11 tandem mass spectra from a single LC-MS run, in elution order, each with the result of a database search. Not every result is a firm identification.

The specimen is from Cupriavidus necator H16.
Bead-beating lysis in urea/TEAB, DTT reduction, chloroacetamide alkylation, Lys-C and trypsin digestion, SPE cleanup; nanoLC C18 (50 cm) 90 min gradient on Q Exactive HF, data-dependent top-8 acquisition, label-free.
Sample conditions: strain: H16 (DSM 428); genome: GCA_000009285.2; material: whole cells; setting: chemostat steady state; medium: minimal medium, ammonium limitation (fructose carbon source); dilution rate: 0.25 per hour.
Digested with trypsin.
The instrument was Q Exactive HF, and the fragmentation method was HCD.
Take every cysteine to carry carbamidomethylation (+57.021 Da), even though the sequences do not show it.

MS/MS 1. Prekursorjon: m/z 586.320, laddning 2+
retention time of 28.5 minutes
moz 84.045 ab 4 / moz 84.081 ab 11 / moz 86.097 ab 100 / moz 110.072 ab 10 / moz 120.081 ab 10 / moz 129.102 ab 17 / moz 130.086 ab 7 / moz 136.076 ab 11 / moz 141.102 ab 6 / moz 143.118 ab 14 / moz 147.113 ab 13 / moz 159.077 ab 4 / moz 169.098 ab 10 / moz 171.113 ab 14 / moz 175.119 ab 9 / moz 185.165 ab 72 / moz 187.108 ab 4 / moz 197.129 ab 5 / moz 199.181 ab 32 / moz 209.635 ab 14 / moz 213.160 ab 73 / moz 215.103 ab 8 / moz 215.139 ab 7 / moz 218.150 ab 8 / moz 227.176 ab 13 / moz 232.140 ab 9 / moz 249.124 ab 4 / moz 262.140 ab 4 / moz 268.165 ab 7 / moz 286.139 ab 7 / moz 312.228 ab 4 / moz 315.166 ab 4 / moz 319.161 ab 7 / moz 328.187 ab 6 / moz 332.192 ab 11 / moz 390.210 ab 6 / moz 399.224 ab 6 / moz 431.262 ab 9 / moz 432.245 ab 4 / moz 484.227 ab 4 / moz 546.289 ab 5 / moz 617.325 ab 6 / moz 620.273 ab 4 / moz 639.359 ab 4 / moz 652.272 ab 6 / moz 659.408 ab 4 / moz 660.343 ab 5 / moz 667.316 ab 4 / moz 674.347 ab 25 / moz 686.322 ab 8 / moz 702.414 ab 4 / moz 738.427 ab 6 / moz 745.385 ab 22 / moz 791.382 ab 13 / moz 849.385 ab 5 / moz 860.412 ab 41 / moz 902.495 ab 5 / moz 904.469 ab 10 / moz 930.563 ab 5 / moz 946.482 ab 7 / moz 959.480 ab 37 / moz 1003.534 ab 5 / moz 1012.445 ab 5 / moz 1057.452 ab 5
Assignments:
147.113  y1 +K
218.150  y2 +A
332.192  y3 +N
431.262  y4 +V
546.289  y5 +D
617.325  y6 +A
674.347  y7 +G
745.385  y8 +A
860.412  y9 +D
959.480  y10 +V
213.160  b2 +VL
312.228  b3 +V
129.102  y1-H2O
130.086  y1-NH3
315.166  y3-NH3
185.165  a2
187.108  int. VD-CO
215.103  int. VD
286.139  int. VDA
328.187  int. LVD
399.224  int. LVDA
84.081  immonium K-NH3
86.097  immonium L/I
What it could be:
- VLVDAGADVNAK	99%
Modified residues: none
Explained intensity: 62%
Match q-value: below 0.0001
Organism: Cupriavidus necator
Another precursor seems to contribute: LLASASGM(ox)YYTTHDGR/3 at m/z 586.94, with y1 175.119, b2 227.176, y2 232.140, y4 484.227, y6 686.322, y7 849.385, y8 1012.445

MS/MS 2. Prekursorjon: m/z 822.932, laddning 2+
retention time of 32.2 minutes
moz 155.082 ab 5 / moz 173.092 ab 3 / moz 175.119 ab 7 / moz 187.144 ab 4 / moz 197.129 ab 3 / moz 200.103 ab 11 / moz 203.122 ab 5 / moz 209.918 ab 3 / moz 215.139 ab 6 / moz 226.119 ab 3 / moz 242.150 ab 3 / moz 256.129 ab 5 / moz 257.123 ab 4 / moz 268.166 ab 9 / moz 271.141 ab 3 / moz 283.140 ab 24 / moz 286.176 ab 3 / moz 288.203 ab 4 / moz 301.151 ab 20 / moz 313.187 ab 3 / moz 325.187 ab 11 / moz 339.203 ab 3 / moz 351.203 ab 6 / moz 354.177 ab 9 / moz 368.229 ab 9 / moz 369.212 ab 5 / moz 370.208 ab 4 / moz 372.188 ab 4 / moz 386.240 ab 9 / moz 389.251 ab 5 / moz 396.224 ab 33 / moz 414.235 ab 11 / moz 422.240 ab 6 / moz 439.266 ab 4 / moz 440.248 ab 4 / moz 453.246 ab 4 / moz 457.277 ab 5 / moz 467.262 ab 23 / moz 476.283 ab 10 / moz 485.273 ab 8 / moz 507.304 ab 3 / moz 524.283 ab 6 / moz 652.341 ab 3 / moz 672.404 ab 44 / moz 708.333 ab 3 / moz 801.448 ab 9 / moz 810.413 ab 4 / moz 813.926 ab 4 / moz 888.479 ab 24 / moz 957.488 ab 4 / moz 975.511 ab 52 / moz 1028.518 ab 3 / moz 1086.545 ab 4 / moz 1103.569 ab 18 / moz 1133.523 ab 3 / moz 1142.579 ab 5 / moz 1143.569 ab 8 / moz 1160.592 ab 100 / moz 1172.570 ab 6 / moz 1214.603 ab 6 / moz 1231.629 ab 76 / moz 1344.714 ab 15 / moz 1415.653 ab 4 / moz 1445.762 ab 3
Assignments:
175.119  y1 +R
288.203  y2 +L
389.251  y3 +T
476.283  y4 +S
672.404  y6 +PV
801.448  y7 +E
888.479  y8 +S
975.511  y9 +S
1103.569  y10 +Q
1160.592  y11 +G
1231.629  y12 +A
1344.714  y13 +L
1445.762  y14 +T
200.103  b3 +GAA
301.151  b4 +T
414.235  b5 +L
485.273  b6 +A
1086.545  y10-NH3
1142.579  y11-H2O
1143.569  y11-NH3
1214.603  y12-NH3
283.140  b4-H2O
396.224  b5-H2O
467.262  b6-H2O
524.283  b7-H2O
652.341  b8-H2O
386.240  a5
457.277  a6
813.926  precursor-H2O 2+
155.082  int. AT-H2O
173.092  int. AT
187.144  int. TL-CO
197.129  int. PV
215.139  int. TL
242.150  int. LAG
257.123  int. AGQ
268.166  int. ATL-H2O
286.176  int. ATL
370.208  int. LAGQ
What it could be:
- GAATLAGQSSEPVSTLR	99%
Modified residues: none
Explained intensity: 84%
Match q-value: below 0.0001
Organism: Cupriavidus necator

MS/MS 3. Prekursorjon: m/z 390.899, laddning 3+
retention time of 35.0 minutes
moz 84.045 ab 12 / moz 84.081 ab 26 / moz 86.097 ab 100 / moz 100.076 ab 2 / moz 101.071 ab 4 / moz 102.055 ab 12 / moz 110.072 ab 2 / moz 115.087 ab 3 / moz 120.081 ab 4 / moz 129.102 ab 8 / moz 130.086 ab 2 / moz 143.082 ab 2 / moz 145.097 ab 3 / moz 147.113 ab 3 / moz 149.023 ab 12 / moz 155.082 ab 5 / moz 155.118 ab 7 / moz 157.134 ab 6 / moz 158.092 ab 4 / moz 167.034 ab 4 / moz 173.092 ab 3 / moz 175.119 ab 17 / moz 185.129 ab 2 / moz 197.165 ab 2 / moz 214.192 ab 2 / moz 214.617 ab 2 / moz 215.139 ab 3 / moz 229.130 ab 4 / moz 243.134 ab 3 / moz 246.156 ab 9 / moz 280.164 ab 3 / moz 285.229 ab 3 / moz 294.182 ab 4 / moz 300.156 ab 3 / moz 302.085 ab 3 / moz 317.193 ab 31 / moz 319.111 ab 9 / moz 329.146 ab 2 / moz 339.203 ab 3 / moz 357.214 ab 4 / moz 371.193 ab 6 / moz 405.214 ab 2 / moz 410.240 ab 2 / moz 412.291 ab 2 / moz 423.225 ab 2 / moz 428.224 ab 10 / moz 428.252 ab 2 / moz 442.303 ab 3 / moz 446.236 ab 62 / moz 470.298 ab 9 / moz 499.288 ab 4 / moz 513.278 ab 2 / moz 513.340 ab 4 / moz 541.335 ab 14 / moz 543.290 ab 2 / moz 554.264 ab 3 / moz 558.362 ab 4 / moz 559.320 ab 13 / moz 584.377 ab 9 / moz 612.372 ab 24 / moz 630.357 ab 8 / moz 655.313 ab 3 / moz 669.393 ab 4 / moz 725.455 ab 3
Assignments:
175.119  y1 +R
246.156  y2 +A
317.193  y3 +A
446.236  y4 +E
559.320  y5 +I
280.164  y5 2+
630.357  y6 +A
357.214  b3 +KID
470.298  b4 +I
541.335  b5 +A
612.372  b6 +A
725.455  b7 +I
158.092  y1-NH3
229.130  y2-NH3
428.224  y4-H2O
214.617  y4-H2O 2+
339.203  b3-H2O
214.192  a2
442.303  a4
513.340  a5
584.377  a6
115.087  int. AA-CO
143.082  int. AA
157.134  int. IA-CO
185.129  int. IA
215.139  int. IE-CO
243.134  int. IE
300.156  int. DIA
371.193  int. DIAA
84.045  immonium E-H2O
84.081  immonium K-NH3
86.097  immonium L/I
102.055  immonium E
What it could be:
- KIDIAAIEAAR	99%
Modified residues: none
Explained intensity: 79%
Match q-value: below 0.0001
Organism: Cupriavidus necator

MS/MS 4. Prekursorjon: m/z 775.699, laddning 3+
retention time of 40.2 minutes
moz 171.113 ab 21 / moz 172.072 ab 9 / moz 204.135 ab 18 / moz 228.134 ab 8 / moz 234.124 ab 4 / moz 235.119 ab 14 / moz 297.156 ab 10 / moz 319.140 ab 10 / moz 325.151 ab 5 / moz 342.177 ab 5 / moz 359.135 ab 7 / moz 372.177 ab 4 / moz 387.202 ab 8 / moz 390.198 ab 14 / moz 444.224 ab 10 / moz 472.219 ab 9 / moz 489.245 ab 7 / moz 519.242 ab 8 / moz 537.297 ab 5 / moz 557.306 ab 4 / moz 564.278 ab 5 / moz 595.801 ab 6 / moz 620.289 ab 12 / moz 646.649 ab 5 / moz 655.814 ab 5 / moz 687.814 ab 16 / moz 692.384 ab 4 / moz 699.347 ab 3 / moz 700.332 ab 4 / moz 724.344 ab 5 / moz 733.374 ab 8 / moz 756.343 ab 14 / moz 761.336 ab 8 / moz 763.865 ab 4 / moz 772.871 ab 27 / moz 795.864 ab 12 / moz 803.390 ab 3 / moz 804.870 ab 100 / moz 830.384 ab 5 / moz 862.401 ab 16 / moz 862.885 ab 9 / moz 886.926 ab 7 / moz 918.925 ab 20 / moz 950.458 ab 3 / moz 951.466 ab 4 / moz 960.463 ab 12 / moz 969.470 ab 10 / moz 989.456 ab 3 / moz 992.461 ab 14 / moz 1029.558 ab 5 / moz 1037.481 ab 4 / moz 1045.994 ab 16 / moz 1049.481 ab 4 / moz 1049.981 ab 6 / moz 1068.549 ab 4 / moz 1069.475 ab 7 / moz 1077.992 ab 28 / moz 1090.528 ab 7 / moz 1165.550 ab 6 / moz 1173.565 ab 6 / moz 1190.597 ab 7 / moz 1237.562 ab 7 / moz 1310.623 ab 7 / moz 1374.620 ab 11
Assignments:
204.135  y2 +GK
390.198  y4 +GE
519.242  y5 +E
620.289  y6 +T
733.374  y7 +L
1090.528  y10 +EVE
1237.562  y11 +M(ox)
1374.620  y12 +H
687.814  y12 2+
756.343  y13 2+ +H
804.870  y14 2+ +P
918.925  y16 2+ +LD
992.461  y17 2+ +F
1049.481  y18 2+ +N
1077.992  y19 2+ +G
171.113  b2 +GI
228.134  b3 +G
342.177  b4 +N
489.245  b5 +F
951.466  b9
1173.565  y11-CH4SO
1310.623  y12-CH4SO
655.814  y12-CH4SO 2+
724.344  y13-CH4SO 2+
772.871  y14-CH4SO 2+
795.864  y14-H2O 2+
886.926  y16-CH4SO 2+
960.463  y17-CH4SO 2+
1045.994  y19-CH4SO 2+
1069.475  y19-NH3 2+
325.151  b4-NH3
472.219  b5-NH3
699.347  b7-H2O
700.332  b7-NH3
172.072  int. GN
235.119  int. PH
319.140  int. GNF
372.177  int. PHH
1049.981  y18 2+ isotope
What it could be:
- GIGNFLDPHHM(ox)EVELTEGEGK	99%
Modified residues: oxidation on M11
Explained intensity: 76%
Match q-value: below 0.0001
Organism: Cupriavidus necator

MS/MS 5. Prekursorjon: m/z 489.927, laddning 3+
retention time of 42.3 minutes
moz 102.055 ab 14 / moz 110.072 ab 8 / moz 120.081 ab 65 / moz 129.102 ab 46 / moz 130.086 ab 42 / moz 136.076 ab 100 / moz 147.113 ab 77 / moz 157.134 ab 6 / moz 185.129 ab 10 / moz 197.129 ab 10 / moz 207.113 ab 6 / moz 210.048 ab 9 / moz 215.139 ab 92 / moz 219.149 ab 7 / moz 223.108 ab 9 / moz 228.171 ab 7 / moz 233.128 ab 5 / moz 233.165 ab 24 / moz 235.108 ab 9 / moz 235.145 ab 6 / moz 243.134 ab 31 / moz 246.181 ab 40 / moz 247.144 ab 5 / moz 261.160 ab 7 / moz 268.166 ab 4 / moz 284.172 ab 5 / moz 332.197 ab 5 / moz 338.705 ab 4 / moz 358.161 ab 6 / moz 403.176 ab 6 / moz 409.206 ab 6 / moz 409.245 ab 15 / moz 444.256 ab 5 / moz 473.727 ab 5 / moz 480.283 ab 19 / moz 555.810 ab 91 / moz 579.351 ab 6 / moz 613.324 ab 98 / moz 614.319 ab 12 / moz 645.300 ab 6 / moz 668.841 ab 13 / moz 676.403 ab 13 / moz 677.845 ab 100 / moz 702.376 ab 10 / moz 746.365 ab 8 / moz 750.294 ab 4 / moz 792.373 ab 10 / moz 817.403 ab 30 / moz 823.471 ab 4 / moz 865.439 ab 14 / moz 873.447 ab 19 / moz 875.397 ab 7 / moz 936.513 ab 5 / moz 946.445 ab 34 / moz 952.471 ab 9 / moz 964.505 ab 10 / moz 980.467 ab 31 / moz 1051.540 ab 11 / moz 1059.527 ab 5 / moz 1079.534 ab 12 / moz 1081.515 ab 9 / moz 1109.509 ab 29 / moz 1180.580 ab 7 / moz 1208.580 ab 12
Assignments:
147.113  y1 +K
246.181  y2 +V
409.245  y3 +Y
480.283  y4 +A
579.351  y5 +V
676.403  y6 +P
338.705  y6 2+
823.471  y7 +F
555.810  y9 2+ +MR
613.324  y10 2+ +D
677.845  y11 2+ +E
243.134  b2 +LE
358.161  b3 +D
645.300  b5 +MR
792.373  b6 +F
1059.527  b9 +PVA
129.102  y1-H2O
130.086  y1-NH3
228.171  y2-H2O
668.841  y11-H2O 2+
215.139  a2
197.129  int. PV
207.113  int. AY-CO
235.108  int. AY
268.166  int. PVA
403.176  int. DMR
102.055  immonium E
120.081  immonium F
136.076  immonium Y
What it could be:
- LEDMRFPVAYVK	99%
Modified residues: none
Explained intensity: 70%
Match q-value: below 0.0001

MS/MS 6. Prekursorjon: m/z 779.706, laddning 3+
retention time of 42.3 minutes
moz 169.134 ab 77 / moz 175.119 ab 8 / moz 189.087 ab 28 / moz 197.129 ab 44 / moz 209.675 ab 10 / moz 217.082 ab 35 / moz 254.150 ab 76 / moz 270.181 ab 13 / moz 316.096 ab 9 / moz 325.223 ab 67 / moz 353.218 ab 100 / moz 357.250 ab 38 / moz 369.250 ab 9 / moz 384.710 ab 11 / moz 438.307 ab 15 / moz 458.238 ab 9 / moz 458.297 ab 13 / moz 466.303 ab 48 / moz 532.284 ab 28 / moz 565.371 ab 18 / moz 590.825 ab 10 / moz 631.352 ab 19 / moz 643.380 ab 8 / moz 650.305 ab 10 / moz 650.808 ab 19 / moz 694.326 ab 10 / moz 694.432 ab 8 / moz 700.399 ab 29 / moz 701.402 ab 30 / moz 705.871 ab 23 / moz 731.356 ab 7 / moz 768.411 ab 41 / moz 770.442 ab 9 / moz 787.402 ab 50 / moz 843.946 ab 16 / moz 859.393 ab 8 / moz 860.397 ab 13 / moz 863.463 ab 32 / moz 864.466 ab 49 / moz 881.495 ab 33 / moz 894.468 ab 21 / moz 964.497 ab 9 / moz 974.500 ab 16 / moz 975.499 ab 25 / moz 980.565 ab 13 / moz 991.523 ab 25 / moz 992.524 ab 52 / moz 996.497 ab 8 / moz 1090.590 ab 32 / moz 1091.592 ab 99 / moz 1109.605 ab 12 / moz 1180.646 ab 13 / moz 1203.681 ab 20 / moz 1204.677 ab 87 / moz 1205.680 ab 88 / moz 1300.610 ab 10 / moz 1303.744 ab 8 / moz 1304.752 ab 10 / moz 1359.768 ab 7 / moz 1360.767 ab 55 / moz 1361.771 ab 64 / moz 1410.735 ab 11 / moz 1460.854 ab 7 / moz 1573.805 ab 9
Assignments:
175.119  y1 +R
532.284  y5
631.352  y6 +V
768.411  y7 +H
384.710  y7 2+
881.495  y8 +L
980.565  y9 +V
1109.605  y10 +E
1180.646  y11 +A
590.825  y11 2+
1410.735  y13 +TE
705.871  y13 2+
1573.805  y14 +Y
787.402  y14 2+
843.946  y15 2+ +L
894.468  y16 2+ +T
996.497  y18 2+ +GM(ox)
217.082  b2 +SE
864.466  y8-NH3
1091.592  y10-H2O
964.497  y18-CH4SO 2+
189.087  a2
What it could be:
- SEEGM(ox)TLYTEAEVLHVSAQAR	99%
Modified residues: oxidation on M5
Explained intensity: 31%
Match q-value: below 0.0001
Organism: Cupriavidus necator

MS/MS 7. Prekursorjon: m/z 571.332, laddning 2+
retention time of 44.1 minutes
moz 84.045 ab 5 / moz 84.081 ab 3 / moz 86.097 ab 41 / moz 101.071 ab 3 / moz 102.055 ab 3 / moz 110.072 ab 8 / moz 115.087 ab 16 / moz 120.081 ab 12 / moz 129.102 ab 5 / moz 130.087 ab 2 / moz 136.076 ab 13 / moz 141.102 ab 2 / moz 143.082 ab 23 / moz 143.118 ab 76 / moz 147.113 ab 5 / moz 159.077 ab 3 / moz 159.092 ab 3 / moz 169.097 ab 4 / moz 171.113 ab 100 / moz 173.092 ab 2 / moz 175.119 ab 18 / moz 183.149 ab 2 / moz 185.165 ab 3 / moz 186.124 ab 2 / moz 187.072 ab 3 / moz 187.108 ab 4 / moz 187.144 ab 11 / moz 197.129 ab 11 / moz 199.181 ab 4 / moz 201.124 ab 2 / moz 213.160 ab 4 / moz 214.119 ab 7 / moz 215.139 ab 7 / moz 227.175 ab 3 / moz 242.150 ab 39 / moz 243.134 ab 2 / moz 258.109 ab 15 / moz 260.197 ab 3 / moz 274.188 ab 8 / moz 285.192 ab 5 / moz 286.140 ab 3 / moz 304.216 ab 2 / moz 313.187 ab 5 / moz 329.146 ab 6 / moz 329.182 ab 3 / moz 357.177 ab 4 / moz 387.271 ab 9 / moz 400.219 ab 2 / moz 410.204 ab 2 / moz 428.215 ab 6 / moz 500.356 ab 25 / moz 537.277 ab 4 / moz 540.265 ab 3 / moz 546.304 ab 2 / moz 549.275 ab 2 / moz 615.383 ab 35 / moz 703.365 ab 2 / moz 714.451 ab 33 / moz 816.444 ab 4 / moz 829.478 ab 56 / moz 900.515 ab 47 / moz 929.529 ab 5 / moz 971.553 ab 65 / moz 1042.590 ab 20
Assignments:
175.119  y1 +R
274.188  y2 +V
387.271  y3 +L
500.356  y4 +L
615.383  y5 +D
714.451  y6 +V
829.478  y7 +D
900.515  y8 +A
971.553  y9 +A
1042.590  y10 +A
171.113  b2 +VA
242.150  b3 +A
313.187  b4 +A
428.215  b5 +D
410.204  b5-H2O
143.118  a2
285.192  a4
400.219  a5
115.087  int. AA-CO
143.082  int. AA
159.077  int. AD-CO
185.165  int. LV-CO
187.072  int. AD
199.181  int. LL-CO
213.160  int. LV
214.119  int. AAA
227.175  int. LL
258.109  int. AAD
286.140  int. ADV
329.146  int. AAAD
357.177  int. AADV
86.097  immonium L/I
What it could be:
- VAAADVDLLVR	99%
Modified residues: none
Explained intensity: 83%
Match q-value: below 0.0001

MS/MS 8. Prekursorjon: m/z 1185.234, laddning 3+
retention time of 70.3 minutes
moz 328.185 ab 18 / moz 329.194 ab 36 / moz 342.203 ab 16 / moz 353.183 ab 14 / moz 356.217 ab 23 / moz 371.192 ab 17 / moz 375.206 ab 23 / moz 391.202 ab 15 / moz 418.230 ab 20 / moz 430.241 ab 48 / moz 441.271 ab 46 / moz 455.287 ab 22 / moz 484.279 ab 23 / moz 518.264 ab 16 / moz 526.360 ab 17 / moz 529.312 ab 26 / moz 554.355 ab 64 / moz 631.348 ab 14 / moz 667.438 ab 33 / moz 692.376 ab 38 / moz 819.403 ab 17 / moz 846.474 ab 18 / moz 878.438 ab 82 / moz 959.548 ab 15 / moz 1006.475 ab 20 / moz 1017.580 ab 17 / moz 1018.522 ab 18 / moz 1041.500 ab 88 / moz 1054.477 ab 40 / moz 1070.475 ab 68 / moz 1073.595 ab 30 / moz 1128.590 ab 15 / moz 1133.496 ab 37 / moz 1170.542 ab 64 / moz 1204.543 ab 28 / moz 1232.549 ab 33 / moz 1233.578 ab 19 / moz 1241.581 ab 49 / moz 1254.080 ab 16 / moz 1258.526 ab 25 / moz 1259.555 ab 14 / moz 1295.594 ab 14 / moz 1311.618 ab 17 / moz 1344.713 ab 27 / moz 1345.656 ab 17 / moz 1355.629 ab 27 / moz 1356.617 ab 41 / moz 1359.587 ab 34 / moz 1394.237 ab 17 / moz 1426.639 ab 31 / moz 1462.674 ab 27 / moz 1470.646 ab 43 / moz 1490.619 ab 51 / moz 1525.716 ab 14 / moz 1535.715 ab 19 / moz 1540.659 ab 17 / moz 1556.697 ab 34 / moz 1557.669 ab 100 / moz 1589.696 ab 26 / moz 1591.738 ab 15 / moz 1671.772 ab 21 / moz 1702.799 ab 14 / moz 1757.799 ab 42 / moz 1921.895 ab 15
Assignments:
375.206  y3 +PMK
1070.475  y10
1258.526  y12 +GM
1359.587  y13 +T
1490.619  y14 +M
1589.696  y15 +V
1702.799  y16 +L
1204.543  y23 2+
1254.080  y24 2+ +V
1535.715  y29 2+
356.217  b3 +IEL
484.279  b4 +Q
631.348  b5 +F
1006.475  y10-CH4SO
1295.594  y13-CH4SO
1128.590  b10-H2O
What it could be:
- IELQFSESLVTQFSGANLVMTGMPGM(ox)ADHAPMK	45%
- IELQFSESLVTQFSGANLVMTGM(ox)PGMADHAPMK	25%
- IELQFSESLVTQFSGANLVMTGMPGMADHAPM(ox)K	20%
These differ only in where the modification sits.
Organism: Cupriavidus necator

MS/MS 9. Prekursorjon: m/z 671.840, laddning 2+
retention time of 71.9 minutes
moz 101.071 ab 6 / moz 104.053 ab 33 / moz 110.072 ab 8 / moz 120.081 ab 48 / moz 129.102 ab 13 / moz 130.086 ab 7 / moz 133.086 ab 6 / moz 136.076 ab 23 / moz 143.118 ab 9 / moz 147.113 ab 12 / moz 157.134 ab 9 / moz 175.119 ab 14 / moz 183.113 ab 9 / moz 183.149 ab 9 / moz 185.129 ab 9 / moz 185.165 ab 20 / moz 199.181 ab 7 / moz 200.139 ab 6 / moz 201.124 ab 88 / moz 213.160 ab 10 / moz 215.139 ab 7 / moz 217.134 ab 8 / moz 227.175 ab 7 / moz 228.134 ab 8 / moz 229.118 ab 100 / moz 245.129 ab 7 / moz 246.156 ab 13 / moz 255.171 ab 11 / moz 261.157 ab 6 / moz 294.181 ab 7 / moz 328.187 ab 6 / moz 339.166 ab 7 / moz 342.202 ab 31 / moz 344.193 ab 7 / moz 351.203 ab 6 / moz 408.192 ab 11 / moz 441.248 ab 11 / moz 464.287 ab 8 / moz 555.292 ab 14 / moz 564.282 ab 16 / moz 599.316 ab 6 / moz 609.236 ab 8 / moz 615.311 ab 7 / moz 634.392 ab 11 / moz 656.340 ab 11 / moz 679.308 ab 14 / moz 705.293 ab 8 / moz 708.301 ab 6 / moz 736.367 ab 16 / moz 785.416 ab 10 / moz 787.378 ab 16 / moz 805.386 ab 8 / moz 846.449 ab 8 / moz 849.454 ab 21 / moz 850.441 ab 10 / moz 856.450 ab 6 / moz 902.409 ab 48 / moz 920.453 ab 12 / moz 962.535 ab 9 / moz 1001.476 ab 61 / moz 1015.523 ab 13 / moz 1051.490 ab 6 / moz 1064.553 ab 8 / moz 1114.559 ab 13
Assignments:
147.113  y1 +K
294.181  y2 +F
441.248  y3 +F
555.292  y4 +N
656.340  y5 +T
787.378  y6 +M
902.409  y7 +D
1001.476  y8 +V
1114.559  y9 +I
229.118  b2 +DL
342.202  b3 +I
129.102  y1-H2O
130.086  y1-NH3
201.124  a2
185.165  int. IV-CO
199.181  int. LI-CO
213.160  int. IV
227.175  int. LI
328.187  int. IVD
104.053  immonium M
120.081  immonium F
What it could be:
- DLIVDMTNFFK	99%
Modified residues: none
Explained intensity: 58%
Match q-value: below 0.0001
Organism: Cupriavidus necator

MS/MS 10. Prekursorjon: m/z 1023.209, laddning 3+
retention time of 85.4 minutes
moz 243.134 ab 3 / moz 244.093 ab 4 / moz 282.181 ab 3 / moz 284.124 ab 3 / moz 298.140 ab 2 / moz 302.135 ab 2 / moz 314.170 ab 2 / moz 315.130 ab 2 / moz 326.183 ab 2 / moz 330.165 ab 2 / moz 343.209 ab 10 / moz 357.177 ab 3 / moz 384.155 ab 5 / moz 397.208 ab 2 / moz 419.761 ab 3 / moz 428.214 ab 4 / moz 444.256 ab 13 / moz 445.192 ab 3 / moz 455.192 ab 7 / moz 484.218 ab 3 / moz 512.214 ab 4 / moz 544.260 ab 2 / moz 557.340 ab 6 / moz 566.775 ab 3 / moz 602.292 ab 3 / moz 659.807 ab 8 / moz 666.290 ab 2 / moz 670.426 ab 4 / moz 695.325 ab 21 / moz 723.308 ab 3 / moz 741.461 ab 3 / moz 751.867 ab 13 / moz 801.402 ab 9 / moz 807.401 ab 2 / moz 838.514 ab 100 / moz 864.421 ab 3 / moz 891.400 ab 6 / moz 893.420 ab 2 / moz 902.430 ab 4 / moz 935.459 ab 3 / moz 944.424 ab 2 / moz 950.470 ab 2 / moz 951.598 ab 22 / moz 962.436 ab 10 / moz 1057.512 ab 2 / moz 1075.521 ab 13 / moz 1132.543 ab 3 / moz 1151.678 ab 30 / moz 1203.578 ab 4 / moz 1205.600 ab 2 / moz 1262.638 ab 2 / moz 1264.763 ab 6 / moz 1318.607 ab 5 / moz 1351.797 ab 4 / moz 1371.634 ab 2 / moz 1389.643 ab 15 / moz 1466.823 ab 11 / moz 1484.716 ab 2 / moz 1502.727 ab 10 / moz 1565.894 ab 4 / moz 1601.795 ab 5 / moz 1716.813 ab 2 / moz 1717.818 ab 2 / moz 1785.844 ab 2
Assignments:
343.209  y3 +PAR
444.256  y4 +T
557.340  y5 +L
670.426  y6 +L
741.461  y7 +A
838.514  y8 +P
419.761  y8 2+
951.598  y9 +L
1151.678  y11 +EA
1264.763  y12 +L
1351.797  y13 +S
1466.823  y14 +D
1565.894  y15 +V
384.155  b3 +YGY
455.192  b4 +A
512.214  b5 +G
666.290  b7 +PG
723.308  b8 +G
891.400  b10 +PA
962.436  b11 +A
1075.521  b12 +L
1132.543  b13 +G
1203.578  b14 +A
1318.607  b15 +D
1389.643  b16 +A
1502.727  b17 +L
1601.795  b18 +V
1716.813  b19 +D
326.183  y3-NH3
944.424  b11-H2O
1057.512  b12-H2O
1371.634  b16-H2O
1484.716  b17-H2O
1785.844  b20-H2O
484.218  a5
243.134  int. LE
244.093  int. GAD
282.181  int. ALP
284.124  int. VDS-H2O
302.135  int. VDS
314.170  int. LEA
315.130  int. GADA
330.165  int. SLE
357.177  int. LGAD
445.192  int. DSLE
1717.818  b19 isotope
What it could be:
- YGYAGPGGPAALGADALVDSLEALPALLTPAR	99%
Modified residues: none
Explained intensity: 80%
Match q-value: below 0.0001
Organism: Cupriavidus necator

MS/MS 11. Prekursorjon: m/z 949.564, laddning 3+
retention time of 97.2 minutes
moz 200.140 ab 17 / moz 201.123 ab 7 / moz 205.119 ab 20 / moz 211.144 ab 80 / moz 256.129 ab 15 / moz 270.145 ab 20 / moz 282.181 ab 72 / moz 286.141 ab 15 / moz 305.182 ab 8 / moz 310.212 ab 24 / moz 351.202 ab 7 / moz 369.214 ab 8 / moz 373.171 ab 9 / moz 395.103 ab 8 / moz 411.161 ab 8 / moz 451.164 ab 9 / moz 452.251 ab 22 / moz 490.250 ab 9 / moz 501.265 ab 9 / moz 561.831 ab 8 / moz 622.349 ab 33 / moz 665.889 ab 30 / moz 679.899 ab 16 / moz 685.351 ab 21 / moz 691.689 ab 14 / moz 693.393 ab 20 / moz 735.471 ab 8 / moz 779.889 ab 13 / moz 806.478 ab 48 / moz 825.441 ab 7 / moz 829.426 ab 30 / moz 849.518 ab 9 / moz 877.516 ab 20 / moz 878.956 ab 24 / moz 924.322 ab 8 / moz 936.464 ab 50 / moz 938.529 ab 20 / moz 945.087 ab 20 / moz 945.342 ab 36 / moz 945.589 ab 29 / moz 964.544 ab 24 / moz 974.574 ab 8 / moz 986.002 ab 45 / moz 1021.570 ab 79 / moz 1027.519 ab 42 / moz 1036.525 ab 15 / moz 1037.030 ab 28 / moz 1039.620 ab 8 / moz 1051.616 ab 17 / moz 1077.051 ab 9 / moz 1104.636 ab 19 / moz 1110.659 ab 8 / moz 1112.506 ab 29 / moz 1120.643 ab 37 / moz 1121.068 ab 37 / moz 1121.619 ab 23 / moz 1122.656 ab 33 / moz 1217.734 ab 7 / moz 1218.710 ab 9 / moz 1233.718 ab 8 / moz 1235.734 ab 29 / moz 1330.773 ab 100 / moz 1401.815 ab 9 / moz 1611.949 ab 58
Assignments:
305.182  y3 +GTK
452.251  y4 +F
622.349  y6 +GL
693.393  y7 +A
806.478  y8 +I
877.516  y9 +A
964.544  y10 +S
1021.570  y11 +G
1120.643  y12 +V
1233.718  y13 +L
1330.773  y14 +P
665.889  y14 2+
1401.815  y15 +A
1611.949  y17 +PL
501.265  b5
825.441  b8 +PNL
938.529  b9 +L
1051.616  b10 +L
1122.656  b11 +A
1235.734  b12 +I
256.129  b3-H2O
369.214  b4-H2O
1104.636  b11-H2O
1217.734  b12-H2O
1218.710  b12-NH3
211.144  int. IP
282.181  int. AIP
310.212  int. PLV
What it could be:
- ATTLNPNLLLAIPLAPLVGSAIAGLFGTK	99%
Modified residues: none
Explained intensity: 56%
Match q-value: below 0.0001
Organism: Cupriavidus necator